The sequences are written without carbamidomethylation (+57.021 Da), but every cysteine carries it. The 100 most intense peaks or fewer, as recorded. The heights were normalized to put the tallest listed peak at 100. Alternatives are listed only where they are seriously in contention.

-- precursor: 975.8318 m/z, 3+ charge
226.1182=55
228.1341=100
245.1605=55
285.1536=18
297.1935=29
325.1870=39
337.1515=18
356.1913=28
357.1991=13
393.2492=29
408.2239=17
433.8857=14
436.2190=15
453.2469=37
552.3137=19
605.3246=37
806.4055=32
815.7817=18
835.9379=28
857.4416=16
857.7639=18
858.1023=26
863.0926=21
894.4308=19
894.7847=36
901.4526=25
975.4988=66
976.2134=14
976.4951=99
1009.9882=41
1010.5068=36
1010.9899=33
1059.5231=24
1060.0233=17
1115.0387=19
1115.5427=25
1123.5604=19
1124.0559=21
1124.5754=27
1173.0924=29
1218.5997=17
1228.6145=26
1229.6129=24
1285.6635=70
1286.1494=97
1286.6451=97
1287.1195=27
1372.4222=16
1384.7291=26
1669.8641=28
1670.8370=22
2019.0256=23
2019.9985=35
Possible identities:
#1 AGVQPGAVQVSFN[Deamidated]GLDRPPLDNSPDFVK (confidence 70%)
Observed mass: 2924.474 Da
Peak annotations: 228.1341 b3+, 1285.6635 y24++, 226.1182 internal-QP, 1009.9882 y18++, 325.1870 internal-VQP, 453.2469 b5+, 605.3246 y5+, 806.4055 y7+, 1173.0924 y21++, 393.2492 y3+, 356.1913 b4+, 1669.8641 y15+, 1124.5754 b12-NH3+, 1384.7291 y12+, 1228.6145 y11+, 1115.5427 y20-NH3++ iso1, 1059.5231 y19++, 1229.6129 y11+ iso1, 1124.0559 y20++ iso1, 1115.0387 y20-NH3++, 1123.5604 y20++, 552.3137 internal-PGAVQV, 285.1536 internal-GVQ, 1060.0233 y19++ iso1, 436.2190 b5-NH3+

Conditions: Derived from Cupriavidus metallidurans CH34. Sample conditions: medium: Tris-buffered mineral salt medium with sodium gluconate. The sample was digested using trypsin. The measurements used Orbitrap Exploris 480 as the mass spectrometer and HCD for fragmentation.